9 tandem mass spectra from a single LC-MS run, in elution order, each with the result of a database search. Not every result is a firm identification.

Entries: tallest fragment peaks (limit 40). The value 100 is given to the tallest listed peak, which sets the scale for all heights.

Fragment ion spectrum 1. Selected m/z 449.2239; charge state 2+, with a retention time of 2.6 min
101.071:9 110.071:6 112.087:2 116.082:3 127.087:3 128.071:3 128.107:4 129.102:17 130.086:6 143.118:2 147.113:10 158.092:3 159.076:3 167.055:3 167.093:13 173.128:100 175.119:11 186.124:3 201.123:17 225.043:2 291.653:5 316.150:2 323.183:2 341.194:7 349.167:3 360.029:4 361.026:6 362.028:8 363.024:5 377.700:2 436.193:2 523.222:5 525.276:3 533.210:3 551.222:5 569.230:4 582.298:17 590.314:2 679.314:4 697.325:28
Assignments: 147.113 = y1 +K, 341.194 = y2 +H[Carbamidomethyl], 525.276 = y4 +PS, 582.298 = y5 +G, 291.653 = y5 2+, 697.325 = y6 +D, 349.167 = y6 2+, 201.123 = b2 +TV, 316.150 = b3 +D, 129.102 = y1-H2O, 130.086 = y1-NH3, 323.183 = y2-H2O, 679.314 = y6-H2O, 173.128 = a2, 436.193 = int GPSH[Carbamidomethyl], 110.071 = imm H
Best match: TVDGPSH[Carbamidomethyl]K
Chance of being right: 0.90
Not ruled out: nothing close
Theoretical neutral mass: 896.4352 Da
Intensity explained: 68%
Bonds covered: 5 of 7

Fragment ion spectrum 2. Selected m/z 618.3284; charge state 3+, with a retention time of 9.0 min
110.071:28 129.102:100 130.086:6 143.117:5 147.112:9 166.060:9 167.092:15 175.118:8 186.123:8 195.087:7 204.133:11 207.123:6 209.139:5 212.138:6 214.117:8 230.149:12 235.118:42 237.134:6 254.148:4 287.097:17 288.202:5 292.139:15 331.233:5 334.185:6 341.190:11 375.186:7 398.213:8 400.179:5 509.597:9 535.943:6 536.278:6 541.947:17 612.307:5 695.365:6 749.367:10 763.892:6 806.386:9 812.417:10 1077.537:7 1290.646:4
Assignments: 147.112 = y1 +K, 204.133 = y2 +G, 398.213 = y3 +H[Carbamidomethyl], 612.307 = y5 +VD, 749.367 = y6 +H, 375.186 = y6 2+, 806.386 = y7 +G, 1077.537 = y10 +GTI, 1290.646 = y12 +NV, 695.365 = y13 2+ +V, 763.892 = y14 2+ +H, 509.597 = y14 3+, 812.417 = y15 2+ +P, 541.947 = y15 3+, 230.149 = b2 +TK, 129.102 = y1-H2O, 130.086 = y1-NH3, 186.123 = y2-H2O, 212.138 = b2-H2O, 334.185 = int PHV, 110.071 = imm H
Best match: TKPHVNVGTIGHVDH[Carbamidomethyl]GK
Chance of being right: 0.70
Not ruled out: anything else [0.30]

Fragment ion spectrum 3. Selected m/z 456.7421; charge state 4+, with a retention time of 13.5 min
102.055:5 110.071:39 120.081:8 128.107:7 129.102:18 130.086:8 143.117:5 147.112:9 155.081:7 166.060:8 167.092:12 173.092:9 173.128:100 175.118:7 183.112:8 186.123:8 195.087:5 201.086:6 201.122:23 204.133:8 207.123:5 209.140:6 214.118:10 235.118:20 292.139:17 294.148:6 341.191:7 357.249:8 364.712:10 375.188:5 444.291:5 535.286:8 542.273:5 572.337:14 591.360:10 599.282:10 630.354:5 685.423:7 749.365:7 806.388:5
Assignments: 147.112 = y1 +K, 204.133 = y2 +G, 341.191 = y3 +H, 749.365 = y6 +H[Carbamidomethyl]VD, 375.188 = y6 2+, 806.388 = y7 +G, 201.122 = b2 +SL, 129.102 = y1-H2O, 130.086 = y1-NH3, 186.123 = y2-H2O, 183.112 = b2-H2O, 173.128 = a2, 167.092 = int HG-CO, 195.087 = int HG, 207.123 = int PH-CO, 214.118 = int VN, 235.118 = int PH, 110.071 = imm H
Best match: SLPHVNVGTIGH[Carbamidomethyl]VDHGK
Chance of being right: 0.30
Not ruled out: SLPH[Carbamidomethyl]VNVGTIGHVDHGK [0.05]; anything else [0.65]
Positional isomers that this scan does not fully resolve.

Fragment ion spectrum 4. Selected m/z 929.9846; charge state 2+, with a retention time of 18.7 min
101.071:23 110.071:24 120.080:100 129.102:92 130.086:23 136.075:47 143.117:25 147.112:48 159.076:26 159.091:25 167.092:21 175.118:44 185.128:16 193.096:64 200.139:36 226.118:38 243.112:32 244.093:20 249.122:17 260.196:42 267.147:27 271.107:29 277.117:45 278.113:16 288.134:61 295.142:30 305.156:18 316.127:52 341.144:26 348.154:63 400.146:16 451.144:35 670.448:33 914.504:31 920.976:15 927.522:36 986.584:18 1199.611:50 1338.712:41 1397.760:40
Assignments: 147.112 = y1 +K, 260.196 = y2 +L, 670.448 = y6, 986.584 = y9 +TTN, 1397.760 = y13, 129.102 = y1-H2O, 130.086 = y1-NH3, 316.127 = b2-NH3, 305.156 = a2, 920.976 = prec-H2O 2+, 341.144 = int PQD, 101.071 = imm Q, 120.080 = imm F
Best match: [Carbamidomethyl]-QFEPQDATTNPSLILK
Chance of being right: 0.35
Not ruled out: anything else [0.65]

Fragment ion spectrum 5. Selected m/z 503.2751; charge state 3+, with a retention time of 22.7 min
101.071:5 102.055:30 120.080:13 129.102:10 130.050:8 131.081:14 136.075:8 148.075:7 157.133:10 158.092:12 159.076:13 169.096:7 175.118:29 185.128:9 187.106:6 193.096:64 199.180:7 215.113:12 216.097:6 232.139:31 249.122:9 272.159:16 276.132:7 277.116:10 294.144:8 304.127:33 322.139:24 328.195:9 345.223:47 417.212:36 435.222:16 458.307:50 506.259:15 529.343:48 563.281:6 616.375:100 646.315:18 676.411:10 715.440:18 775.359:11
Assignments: 175.118 = y1 +R, 232.139 = y2 +G, 345.223 = y3 +L, 458.307 = y4 +L, 529.343 = y5 +A, 616.375 = y6 +S, 715.440 = y7 +V, 322.139 = b2 +[Carbamidomethyl]-YT, 435.222 = b3 +L, 506.259 = b4 +A, 563.281 = b5 +G, 158.092 = y1-NH3, 215.113 = y2-NH3, 328.195 = y3-NH3, 304.127 = b2-H2O, 417.212 = b3-H2O, 646.315 = b6-H2O, 775.359 = b7-H2O, 193.096 = a1, 294.144 = a2, 131.081 = int GT-CO, 157.133 = int LA-CO, 159.076 = int GT, 169.096 = int VS-H2O, 185.128 = int LA, 187.106 = int VS, 272.159 = int SAL, 102.055 = imm E, 136.075 = imm Y
Best match: [Carbamidomethyl]-YTLAGTEVSALLGR
Chance of being right: 0.75
Not ruled out: anything else [0.25]

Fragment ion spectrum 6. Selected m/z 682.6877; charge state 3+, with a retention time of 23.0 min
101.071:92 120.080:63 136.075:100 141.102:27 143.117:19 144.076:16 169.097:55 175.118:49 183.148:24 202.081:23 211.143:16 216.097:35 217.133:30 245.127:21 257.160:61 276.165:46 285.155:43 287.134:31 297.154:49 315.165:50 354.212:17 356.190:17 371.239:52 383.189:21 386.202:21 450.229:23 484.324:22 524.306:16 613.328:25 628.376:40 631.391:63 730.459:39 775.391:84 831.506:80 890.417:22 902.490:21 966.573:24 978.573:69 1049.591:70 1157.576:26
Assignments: 175.118 = y1 +R, 450.229 = y4 +STS, 775.391 = y7 +PLD, 890.417 = y8 +D, 1157.576 = y11 +PAV, 285.155 = b2 +[Carbamidomethyl]-NI, 356.190 = b3 +A, 613.328 = b6 +SLG, 144.076 = a1, 257.160 = a2, 383.189 = int PAVD, 136.075 = imm Y
Best match: [Carbamidomethyl]-NIASLGIYPAVDPLDSTSR
Chance of being right: 0.35
Not ruled out: anything else [0.65]

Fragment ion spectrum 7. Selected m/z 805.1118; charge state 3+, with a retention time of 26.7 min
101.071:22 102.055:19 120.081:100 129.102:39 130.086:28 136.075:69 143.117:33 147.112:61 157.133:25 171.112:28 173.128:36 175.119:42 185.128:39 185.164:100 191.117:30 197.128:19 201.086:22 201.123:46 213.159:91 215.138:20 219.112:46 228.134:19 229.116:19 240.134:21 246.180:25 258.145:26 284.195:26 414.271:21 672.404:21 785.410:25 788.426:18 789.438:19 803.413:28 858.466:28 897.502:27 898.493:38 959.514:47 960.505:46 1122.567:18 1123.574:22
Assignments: 147.112 = y1 +K, 246.180 = y2 +V, 173.128 = y3 2+ +V, 672.404 = y6 +AQQ, 858.466 = y8 +DA, 959.514 = y9 +T, 213.159 = b2 +VL, 284.195 = b3 +A, 785.410 = b8, 898.493 = b9 +I, 129.102 = y1-H2O, 130.086 = y1-NH3, 185.164 = a2, 240.134 = int SGL-H2O, 258.145 = int SGL, 101.071 = imm Q, 102.055 = imm E
Best match: VLAESGLN[Deamidated]IIAATSLTDAAQQVVK
Chance of being right: 0.70
Not ruled out: VLAESGLNIIAATSLTDAAQQVVK via the M+1 peak [0.10]; anything else [0.20]
The 1 Da shift has two readings: isotope or deamidation.

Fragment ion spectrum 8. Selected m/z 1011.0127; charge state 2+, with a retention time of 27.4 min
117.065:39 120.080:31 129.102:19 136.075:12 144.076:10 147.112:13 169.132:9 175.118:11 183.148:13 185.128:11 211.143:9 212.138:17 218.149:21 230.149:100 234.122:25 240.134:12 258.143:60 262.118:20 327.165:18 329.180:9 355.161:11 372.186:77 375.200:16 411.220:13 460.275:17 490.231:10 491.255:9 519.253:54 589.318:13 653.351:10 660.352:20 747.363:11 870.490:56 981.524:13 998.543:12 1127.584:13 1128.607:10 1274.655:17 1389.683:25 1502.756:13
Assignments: 147.112 = y1 +K, 218.149 = y2 +A, 460.275 = y4 +LE, 589.318 = y5 +E, 660.352 = y6 +A, 870.490 = y8 +PI, 998.543 = y9 +Q, 1127.584 = y10 +E, 1274.655 = y11 +F, 1389.683 = y12 +D, 1502.756 = y13 +L, 258.143 = b2 +[Carbamidomethyl]-SL, 372.186 = b3 +N, 519.253 = b4 +F, 747.363 = b6 +LD, 129.102 = y1-H2O, 329.180 = y3-H2O, 981.524 = y9-NH3, 240.134 = b2-H2O, 355.161 = b3-NH3, 117.065 = a1, 230.149 = a2, 183.148 = int PI-CO, 185.128 = int IA, 211.143 = int PI, 234.122 = int NF-CO, 262.118 = int NF, 375.200 = int LNF, 411.220 = int PIAE, 653.351 = int PIAELE, 120.080 = imm F
Best match: [Carbamidomethyl]-SLNFLDFEQPIAELEAK
Chance of being right: 0.70
Not ruled out: anything else [0.30]

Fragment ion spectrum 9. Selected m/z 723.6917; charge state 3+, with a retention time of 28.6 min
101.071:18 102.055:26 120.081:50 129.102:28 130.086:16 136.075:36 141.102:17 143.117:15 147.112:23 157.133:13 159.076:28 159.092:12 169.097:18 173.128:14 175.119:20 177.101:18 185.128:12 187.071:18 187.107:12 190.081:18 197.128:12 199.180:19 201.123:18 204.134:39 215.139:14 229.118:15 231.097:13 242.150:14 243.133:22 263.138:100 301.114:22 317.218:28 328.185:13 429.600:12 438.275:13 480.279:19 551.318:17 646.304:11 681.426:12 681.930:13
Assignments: none
Best match: no reliable match

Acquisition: Digestion protease: trypsin. Fragmentation by HCD; spectra measured on Q Exactive HF.